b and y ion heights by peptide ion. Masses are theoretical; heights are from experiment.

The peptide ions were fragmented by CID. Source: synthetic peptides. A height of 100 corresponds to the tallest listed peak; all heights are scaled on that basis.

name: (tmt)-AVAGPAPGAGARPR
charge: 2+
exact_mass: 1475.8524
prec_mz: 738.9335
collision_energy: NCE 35
mass_to_charge: [272.172,301.207,391.225,400.276,428.273,471.313,499.310,503.781,528.334,539.299,556.331,588.833,603.351,625.387,627.369,651.878,684.390,696.424,781.443,793.477,850.498,921.536,949.533,1006.554,1049.594,1077.591,1176.660,1205.695,1302.748]
i: [25,48,8,83,2,65,5,8,65,5,15,12,38,25,8,45,32,100,38,12,20,15,48,50,10,45,15,38,27]
ion: ["y2","b1","y8^2","b2","y3","b3","y4","y11^2","b4","y12^2","y5","y13^2","b12^2","b5","y6","b13^2","y7","b6","y8","b7","b8","b9","y10","y11","b11","y12","y13","b12","b13"]

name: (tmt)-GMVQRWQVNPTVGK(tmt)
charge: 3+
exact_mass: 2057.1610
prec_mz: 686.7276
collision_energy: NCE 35
mass_to_charge: [287.192,365.737,376.276,401.234,418.232,422.758,433.297,472.292,494.273,517.301,532.366,536.322,558.303,607.837,629.361,633.413,645.359,664.858,707.412,713.385,730.466,763.909,771.441,801.460,813.443,820.975,841.954,844.509,886.496,943.577,987.540,1071.636,1115.598,1214.667,1257.715,1328.709,1625.878]
i: [3,10,10,11,5,2,42,5,4,8,28,1,25,22,6,12,8,100,2,10,66,12,10,2,17,8,11,23,10,23,2,2,2,6,4,9,2]
ion: ["b1","y5^2","y1","b5^2","b2","y6^2","y2","y7^2","b6^2","b3","y3","y8^2","b7^2","b8^2","y9^2","y4","b4","b9^2","y10^2","b10^2","y5","b11^2","y11^2","b5","b12^2","y12^2","b13^2","y6","y13^2","y7","b6","y8","b7","b8","y9","b9","b12"]

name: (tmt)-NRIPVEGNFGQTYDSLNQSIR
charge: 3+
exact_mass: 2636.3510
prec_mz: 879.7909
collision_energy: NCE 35
mass_to_charge: [307.203,344.213,375.235,405.263,469.785,498.295,500.314,503.294,548.275,555.317,598.799,613.398,617.337,628.851,657.362,721.391,730.421,771.915,809.519,817.453,821.895,850.405,853.447,910.960,914.927,932.480,938.562,954.476,995.584,1011.018,1012.987,1068.040,1069.529,1095.543,1109.626,1132.069,1147.580,1175.585,1196.591,1232.127,1256.695,1313.716,1324.649,1381.671,1441.775,1528.739,1699.803,1828.846]
i: [2,1,4,2,29,2,6,4,2,19,1,8,13,16,11,31,9,26,5,68,2,3,19,100,2,25,8,10,3,7,7,9,3,24,7,9,2,6,29,6,4,4,5,13,3,3,9,1]
ion: ["b3^2","b1","y3","b5^2","b6^2","b7^2","b2","y4","y9^2","b8^2","y10^2","b3","y5","b9^2","b10^2","b11^2","y6","b12^2","b5","y7","y14^2","y15^2","b13^2","b14^2","y16^2","y8","b6","b15^2","b7","b16^2","y18^2","b17^2","y19^2","y9","b8","b18^2","y20^2","b19^2","y10","b20^2","b9","b10","y11","y12","b11","y13","y15","y16"]

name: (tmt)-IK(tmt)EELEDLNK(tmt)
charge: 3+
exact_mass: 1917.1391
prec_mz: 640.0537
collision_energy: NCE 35
mass_to_charge: [343.254,350.760,359.718,376.276,415.281,479.802,480.782,490.319,536.344,600.866,603.403,609.824,658.379,700.512,714.921,718.430,771.943,788.453,829.555,847.472,958.597,960.556,1071.681,1089.599,1200.724,1218.641,1315.751,1428.835]
i: [3,3,1,11,19,52,3,25,18,46,53,5,100,3,26,20,13,16,2,12,2,12,2,4,1,2,2,1]
ion: ["b1","b2^2","y4^2","y1","b3^2","b4^2","y6^2","y2","b5^2","b6^2","y3","y8^2","b7^2","b2","b8^2","y4","b9^2","y9^2","b3","y5","b4","y6","b5","y7","b6","y8","b7","b8"]

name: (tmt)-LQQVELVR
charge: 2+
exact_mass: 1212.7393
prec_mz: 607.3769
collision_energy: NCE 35
mass_to_charge: [175.119,274.187,343.254,387.271,471.313,516.314,615.382,698.440,743.441,827.482,871.500,940.567,1039.635]
i: [8,2,19,42,18,6,7,29,17,100,49,62,47]
ion: ["y1","y2","b1","y3","b2","y4","y5","b4","y6","b5","y7","b6","b7"]

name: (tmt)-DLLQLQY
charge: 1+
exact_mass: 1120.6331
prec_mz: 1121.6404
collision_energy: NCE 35
mass_to_charge: [345.197,458.281,571.365,699.424,777.451,812.508,940.567]
i: [12,21,39,98,1,80,100]
ion: ["b1","b2","b3","b4","y6","b5","b6"]

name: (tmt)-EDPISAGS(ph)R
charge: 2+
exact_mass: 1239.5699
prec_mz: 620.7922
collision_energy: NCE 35
mass_to_charge: [342.117,359.213,399.139,441.689,470.176,474.240,557.208,571.292,670.292,684.377,767.345,771.409,842.446,882.372,899.467,1066.466]
i: [1,5,1,1,3,100,20,5,18,8,40,3,4,2,2,2]
ion: ["y2","b1","y3","y8^2","y4","b2","y5","b3","y6","b4","y7","b5","b6","y8","b7","b8"]

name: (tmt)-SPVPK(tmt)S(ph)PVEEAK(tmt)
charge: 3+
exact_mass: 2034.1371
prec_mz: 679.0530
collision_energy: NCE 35
mass_to_charge: [317.202,376.276,447.313,451.263,484.321,513.323,567.820,576.355,610.376,665.880,705.398,713.391,730.402,761.918,794.923,804.466,811.452,830.442,859.978,901.519]
i: [15,6,11,1,10,19,5,14,2,4,14,34,13,23,9,2,37,2,17,100]
ion: ["b1","y1","y2","y6^2","b5^2","b3","b6^2","y3","b4","b8^2","y4","y8^2","b9^2","y9^2","b10^2","y5","y10^2","b11^2","y11^2","y6"]

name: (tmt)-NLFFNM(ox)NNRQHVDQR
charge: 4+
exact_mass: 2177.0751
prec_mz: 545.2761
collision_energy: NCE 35
mass_to_charge: [303.178,344.213,418.204,457.297,469.749,476.557,517.273,525.580,526.771,554.610,574.602,583.792,587.633,604.366,625.976,654.332,657.310,668.662,714.331,751.434,762.883,787.866,831.412,865.477]
i: [81,10,19,43,5,10,29,100,24,24,5,24,10,81,81,14,14,10,33,14,19,24,14,5]
ion: ["y2","b1","y3","b2","y7^2","y11^3","y4","y12^3","y8^2","b11^3","y13^3","y9^2","b12^3","b3","b13^3","y5","y10^2","b14^3","y11^2","b4","b10^2","y12^2","b11^2","b5"]

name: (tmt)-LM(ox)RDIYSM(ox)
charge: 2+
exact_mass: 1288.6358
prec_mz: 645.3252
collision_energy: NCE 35
mass_to_charge: [253.085,343.254,381.212,416.149,437.755,474.202,490.290,519.286,529.233,562.802,761.418,800.361,874.502,947.396,1037.565,1124.597]
i: [12,18,20,5,5,5,5,14,11,100,15,3,5,23,11,6]
ion: ["y2","b1","b4^2","y3","b5^2","y7^2","b2","b6^2","y4","b7^2","b4","y6","b5","y7","b6","b7"]

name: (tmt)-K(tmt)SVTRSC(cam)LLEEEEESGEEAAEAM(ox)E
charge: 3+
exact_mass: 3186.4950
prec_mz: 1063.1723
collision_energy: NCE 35
mass_to_charge: [366.133,495.176,559.358,566.213,587.428,637.250,639.374,674.460,695.916,752.458,766.292,816.979,874.576,881.500,946.022,952.356,1010.543,1030.677,1039.388,1075.064,1118.580,1147.091,1168.431,1211.612,1276.134,1277.740,1297.474,1311.652,1347.171,1390.824,1411.692,1426.516,1447.210,1520.728,1555.559,1632.951]
i: [5,2,1,5,2,5,4,3,6,15,3,35,42,28,32,4,35,10,5,28,19,9,4,46,63,1,6,80,84,1,100,2,67,3,2,2]
ion: ["y3","y4","b6^2","y5","b1","y6","b7^2","b2","b8^2","b9^2","y7","b10^2","b4","b11^2","b12^2","y9","b13^2","b5","y10","b14^2","b15^2","b16^2","y11","b17^2","b18^2","b7","y12","b19^2","b20^2","b8","b21^2","y13","b22^2","b23^2","y14","b10"]

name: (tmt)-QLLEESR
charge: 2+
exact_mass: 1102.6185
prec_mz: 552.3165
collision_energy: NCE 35
mass_to_charge: [175.119,260.622,262.151,358.229,391.194,471.313,520.236,584.397,633.320,713.440,746.404,842.482,929.514]
i: [5,13,70,16,19,17,5,21,8,50,18,100,11]
ion: ["y1","y4^2","y2","b1","y3","b2","y4","b3","y5","b4","y6","b5","b6"]